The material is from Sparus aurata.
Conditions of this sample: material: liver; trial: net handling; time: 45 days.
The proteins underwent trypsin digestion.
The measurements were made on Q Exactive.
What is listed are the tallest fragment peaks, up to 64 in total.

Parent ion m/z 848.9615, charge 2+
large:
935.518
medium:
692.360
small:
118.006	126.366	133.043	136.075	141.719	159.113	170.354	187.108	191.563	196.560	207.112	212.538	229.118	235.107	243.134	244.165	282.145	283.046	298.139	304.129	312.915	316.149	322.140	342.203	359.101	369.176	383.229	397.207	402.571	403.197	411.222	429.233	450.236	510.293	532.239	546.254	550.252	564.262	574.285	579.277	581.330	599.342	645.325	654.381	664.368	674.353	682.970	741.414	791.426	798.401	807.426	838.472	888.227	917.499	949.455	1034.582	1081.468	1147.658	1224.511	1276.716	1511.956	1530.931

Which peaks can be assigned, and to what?
m/z 244.165: y2 +PK
m/z 654.381: y6
m/z 741.414: y7 +S
m/z 838.472: y8 +P
m/z 935.518: y9 +P
m/z 1034.582: y10 +V
m/z 1276.716: y12 +EL
m/z 235.107: b2 +YA
m/z 322.140: b3 +S
m/z 550.252: b5 +VE
m/z 411.222: y8-NH3++
m/z 917.499: y9-H2O
m/z 304.129: b3-H2O
m/z 403.197: b4-H2O
m/z 532.239: b5-H2O
m/z 645.325: b6-H2O
m/z 207.112: a2
m/z 159.113: int(SV-CO)
m/z 187.108: int(SV)
m/z 229.118: int(VE)
m/z 243.134: int(EL)
m/z 282.145: int(PPS)
m/z 298.139: int(PAE)
m/z 316.149: int(SVE)
m/z 342.203: int(VEL)
m/z 429.233: int(SVEL)
m/z 450.236: int(PPSPA)
m/z 579.277: int(PPSPAE)
m/z 136.075: immonium Y

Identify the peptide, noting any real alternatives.
YASVELVPPSPAEIPK
Estimated confidence: very high

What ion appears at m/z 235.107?
m/z 235.107 represents b2, namely the first 2 residues (YA), charge 1+.

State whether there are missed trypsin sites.
No, none.